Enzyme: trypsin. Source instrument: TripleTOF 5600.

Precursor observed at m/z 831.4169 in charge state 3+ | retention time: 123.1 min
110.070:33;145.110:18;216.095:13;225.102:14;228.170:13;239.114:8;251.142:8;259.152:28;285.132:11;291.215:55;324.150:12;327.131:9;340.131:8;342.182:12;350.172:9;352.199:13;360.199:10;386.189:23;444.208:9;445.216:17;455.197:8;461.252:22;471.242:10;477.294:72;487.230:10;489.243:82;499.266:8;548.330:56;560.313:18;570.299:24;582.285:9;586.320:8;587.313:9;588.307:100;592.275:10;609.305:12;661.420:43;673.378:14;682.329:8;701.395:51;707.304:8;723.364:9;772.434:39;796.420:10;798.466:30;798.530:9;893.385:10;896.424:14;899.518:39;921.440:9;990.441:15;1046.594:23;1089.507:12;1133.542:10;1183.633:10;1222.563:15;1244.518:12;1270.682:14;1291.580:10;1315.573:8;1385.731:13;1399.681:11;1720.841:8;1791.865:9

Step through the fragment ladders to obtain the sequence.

Precursor at m/z 831.4169 and 3+, hence neutral mass 2491.229 Da.

Take water plus a proton (19.018) as the start and read the y series from the C-terminus:
y1 291.215: +272.197 = K(+144.10)
y2 477.294: +186.079 = W
y3 548.330: +71.036 = A
y4 661.420: +113.090 = L/I
y5 798.466: +137.046 = H
y6 899.518: +101.052 = T
y7 1046.594: +147.076 = F
y9 1270.682: +224.088 = a gap that may be H + S (this step gives no order)
Spacing between the final y ion and MH+: 1221.55 = a gap of unknown composition

b ions, from the N-terminus, starting at a proton (1.007):
b1 259.152: +258.145 = N with the terminal +144.10
b2 360.199: +101.047 = T
b3 489.243: +129.044 = E
b4 588.307: +99.064 = V
b5 701.395: +113.088 = L/I
b6 772.434: +71.039 = A
b7 921.440: +149.006 = C(+45.99)
b(n) 1222.563: +301.123 = a gap that may be D + W (this step gives no order)

Sequence with mass gaps: [iTRAQ4plex]-NTEVLAC[Methylthio]<gap 301.123><gap 224.088>FTHLAWK[iTRAQ4plex]. Any L could be I.

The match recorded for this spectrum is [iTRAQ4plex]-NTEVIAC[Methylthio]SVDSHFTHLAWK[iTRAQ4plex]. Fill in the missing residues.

SVD weighs 301.127, for the gap of 301.123.
SH weighs 224.091, for the gap of 224.088.
Peptide mass: 2491.223 Da (calculated).

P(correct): 99%
Annotation: immonium H 110.07, whole tag 145.11, int TH 239.11, b(1)+ 259.15, int HF 285.13, y(1)+ 291.22, int THL 352.20, b(2)+ 360.20, a(3)+ 461.25, y(2)+ 477.29, b(3)+ 489.24, int FTHL 499.27, y(3)+ 548.33, a(4)+ 560.31, b(4)-H2O+ 570.30, b(4)+ 588.31, y(4)+ 661.42, b(5)+ 701.40, b(6)+ 772.43, y(5)+ 798.47, y(14)++ 896.42, y(6)+ 899.52, b(7)+ 921.44, b(8)-H2O+ 990.44, y(7)+ 1046.59, b(9)-H2O+ 1089.51, y(8)+ 1183.63, b(10)+ 1222.56, y(9)+ 1270.68, b(11)-H2O+ 1291.58, y(10)+ 1385.73, y(14)+ 1791.87